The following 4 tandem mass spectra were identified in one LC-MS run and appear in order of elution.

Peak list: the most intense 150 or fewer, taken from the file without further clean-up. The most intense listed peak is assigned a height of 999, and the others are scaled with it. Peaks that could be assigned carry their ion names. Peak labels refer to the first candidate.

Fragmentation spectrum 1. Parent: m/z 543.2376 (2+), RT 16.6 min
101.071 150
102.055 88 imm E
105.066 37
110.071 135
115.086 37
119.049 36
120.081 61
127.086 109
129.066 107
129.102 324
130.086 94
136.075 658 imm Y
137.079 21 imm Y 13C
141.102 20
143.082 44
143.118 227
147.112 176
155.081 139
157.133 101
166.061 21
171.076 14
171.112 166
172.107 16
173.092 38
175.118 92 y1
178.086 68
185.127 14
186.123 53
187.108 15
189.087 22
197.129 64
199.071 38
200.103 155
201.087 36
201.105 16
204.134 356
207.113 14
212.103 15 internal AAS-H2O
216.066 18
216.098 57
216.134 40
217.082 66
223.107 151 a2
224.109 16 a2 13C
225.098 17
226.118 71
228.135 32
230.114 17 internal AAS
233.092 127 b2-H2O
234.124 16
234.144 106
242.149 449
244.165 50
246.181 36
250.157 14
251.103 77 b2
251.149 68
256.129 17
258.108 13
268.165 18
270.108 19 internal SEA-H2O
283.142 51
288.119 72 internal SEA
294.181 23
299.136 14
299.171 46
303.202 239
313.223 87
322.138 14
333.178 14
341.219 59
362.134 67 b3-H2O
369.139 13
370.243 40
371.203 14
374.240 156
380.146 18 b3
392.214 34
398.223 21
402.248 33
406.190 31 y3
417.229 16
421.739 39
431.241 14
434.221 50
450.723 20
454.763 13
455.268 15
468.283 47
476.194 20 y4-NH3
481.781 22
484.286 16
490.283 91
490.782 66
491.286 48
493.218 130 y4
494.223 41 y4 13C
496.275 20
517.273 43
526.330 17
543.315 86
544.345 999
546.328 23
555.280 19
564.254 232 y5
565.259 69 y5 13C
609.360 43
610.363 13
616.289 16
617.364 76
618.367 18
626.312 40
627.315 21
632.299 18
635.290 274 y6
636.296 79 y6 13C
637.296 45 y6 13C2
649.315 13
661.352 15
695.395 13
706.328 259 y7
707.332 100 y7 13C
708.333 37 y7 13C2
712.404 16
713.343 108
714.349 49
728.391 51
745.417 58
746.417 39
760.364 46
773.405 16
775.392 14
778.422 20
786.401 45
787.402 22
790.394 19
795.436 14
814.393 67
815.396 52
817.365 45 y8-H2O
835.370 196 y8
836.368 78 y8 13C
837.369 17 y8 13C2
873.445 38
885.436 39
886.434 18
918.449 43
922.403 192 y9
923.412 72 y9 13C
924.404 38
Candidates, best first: {"YSEAAASC[Carbamidomethyl]AR": "99%"}
Bond coverage: 8 of 9
Protein's organism: Bacillus amyloliquefaciens
Observed mass: 1084.461 Da
Likely interfering peptide: GAAATSAYSASK (2+, m/z 542.76): b2 129.07, y1 147.11, b3 200.10, y2 234.14, y4 392.21, y5 555.28, y6 626.31, y7 713.34, y8 814.39

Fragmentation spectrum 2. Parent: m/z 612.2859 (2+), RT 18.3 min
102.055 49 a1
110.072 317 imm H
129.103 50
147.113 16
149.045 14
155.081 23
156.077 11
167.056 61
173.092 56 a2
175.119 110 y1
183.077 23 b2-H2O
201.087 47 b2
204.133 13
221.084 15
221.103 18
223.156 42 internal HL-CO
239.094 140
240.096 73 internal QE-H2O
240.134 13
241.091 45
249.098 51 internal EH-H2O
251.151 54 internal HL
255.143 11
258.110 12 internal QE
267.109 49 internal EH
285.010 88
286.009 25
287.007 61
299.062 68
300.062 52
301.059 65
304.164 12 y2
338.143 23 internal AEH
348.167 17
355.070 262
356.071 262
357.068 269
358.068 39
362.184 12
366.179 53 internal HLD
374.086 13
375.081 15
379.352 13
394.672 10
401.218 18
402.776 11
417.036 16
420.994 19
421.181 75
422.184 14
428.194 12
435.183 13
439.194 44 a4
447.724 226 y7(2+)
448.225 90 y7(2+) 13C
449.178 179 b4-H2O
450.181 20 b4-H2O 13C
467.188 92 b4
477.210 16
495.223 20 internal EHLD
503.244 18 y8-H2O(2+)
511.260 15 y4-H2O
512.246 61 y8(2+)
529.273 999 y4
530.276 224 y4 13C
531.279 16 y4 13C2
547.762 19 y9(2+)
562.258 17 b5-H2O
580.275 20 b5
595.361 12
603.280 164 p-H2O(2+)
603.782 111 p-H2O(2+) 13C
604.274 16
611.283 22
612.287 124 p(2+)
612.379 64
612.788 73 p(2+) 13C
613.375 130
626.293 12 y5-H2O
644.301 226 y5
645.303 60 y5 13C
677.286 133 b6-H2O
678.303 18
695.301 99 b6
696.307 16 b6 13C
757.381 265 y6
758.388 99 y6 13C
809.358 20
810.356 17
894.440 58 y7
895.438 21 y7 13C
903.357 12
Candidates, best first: {"EAEHLDPQER": "99%"}
Bond coverage: 8 of 9
Observed mass: 1222.557 Da

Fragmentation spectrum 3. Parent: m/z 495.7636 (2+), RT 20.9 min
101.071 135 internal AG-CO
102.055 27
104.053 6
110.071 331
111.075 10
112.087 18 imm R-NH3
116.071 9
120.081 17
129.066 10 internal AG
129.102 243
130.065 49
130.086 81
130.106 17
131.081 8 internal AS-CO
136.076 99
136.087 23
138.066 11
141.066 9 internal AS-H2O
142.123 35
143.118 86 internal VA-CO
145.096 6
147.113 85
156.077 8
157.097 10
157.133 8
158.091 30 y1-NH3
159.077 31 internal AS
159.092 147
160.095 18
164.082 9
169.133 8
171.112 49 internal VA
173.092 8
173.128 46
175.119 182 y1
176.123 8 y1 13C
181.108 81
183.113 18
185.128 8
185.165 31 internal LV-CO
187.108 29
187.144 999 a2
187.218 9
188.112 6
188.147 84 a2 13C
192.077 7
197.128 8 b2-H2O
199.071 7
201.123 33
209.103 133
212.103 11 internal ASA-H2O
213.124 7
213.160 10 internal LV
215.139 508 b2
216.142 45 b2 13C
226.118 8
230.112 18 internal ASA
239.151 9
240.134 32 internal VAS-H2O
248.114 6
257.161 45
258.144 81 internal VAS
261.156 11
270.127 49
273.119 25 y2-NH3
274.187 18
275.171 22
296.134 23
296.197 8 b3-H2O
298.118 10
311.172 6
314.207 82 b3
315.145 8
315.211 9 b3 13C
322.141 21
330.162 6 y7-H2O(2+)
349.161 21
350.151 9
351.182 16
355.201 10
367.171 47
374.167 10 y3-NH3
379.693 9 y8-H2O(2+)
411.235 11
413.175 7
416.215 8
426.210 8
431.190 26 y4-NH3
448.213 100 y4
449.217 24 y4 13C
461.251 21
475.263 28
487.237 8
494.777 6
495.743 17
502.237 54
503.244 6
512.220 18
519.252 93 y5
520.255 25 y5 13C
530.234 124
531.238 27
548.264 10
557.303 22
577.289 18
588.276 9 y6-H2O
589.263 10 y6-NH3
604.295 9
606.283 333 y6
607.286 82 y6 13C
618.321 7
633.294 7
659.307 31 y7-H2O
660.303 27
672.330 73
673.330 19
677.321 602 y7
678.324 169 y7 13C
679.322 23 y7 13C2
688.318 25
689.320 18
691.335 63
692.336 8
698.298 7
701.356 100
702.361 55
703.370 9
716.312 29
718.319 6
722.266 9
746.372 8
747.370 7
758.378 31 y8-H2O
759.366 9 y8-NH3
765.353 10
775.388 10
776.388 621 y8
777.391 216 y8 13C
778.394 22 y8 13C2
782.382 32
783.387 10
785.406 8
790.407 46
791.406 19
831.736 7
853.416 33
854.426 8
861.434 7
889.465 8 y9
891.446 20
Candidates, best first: {"TLVASAGTDR": "99%"}
Bond coverage: 7 of 9
Protein's organism: Bacillus amyloliquefaciens
Observed mass: 989.513 Da

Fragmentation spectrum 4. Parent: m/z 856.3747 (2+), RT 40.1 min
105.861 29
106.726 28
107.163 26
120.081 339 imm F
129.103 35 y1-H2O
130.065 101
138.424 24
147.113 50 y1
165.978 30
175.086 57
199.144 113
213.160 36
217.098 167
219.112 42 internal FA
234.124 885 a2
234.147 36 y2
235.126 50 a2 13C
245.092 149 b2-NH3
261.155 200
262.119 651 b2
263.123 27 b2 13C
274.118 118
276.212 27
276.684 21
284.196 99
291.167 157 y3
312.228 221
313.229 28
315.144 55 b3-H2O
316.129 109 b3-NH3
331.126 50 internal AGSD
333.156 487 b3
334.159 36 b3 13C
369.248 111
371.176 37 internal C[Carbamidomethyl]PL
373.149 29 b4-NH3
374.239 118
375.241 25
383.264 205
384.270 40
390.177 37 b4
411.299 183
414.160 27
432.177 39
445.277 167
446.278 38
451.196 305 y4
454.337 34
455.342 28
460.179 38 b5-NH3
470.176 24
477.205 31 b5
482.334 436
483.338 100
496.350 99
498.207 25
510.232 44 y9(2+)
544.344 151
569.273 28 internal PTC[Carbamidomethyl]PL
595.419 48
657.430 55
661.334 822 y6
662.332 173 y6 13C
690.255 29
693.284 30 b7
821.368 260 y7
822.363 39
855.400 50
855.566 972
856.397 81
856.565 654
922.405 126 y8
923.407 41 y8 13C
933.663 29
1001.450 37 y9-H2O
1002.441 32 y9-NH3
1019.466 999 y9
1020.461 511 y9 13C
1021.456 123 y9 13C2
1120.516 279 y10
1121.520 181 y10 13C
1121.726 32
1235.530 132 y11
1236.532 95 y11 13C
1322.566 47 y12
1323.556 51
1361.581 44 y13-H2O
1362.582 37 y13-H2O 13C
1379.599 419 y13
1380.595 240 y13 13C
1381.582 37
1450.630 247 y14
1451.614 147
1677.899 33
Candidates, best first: {"NFAGSDTPTC[Carbamidomethyl]PLC[Carbamidomethyl]GSK": "99%"}
Bond coverage: 13 of 15
Observed mass: 1710.735 Da

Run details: The sample derives from Bacillus amyloliquefaciens. Culture supernatant proteins precipitated with ammonium sulfate, FASP digestion with trypsin, C18 desalting; nanoLC-MS/MS on C18 (60 min gradient) with Q Exactive, positive mode, data-dependent top10 HCD. Protein cleavage by trypsin. Tandem mass spectra were obtained on Q Exactive.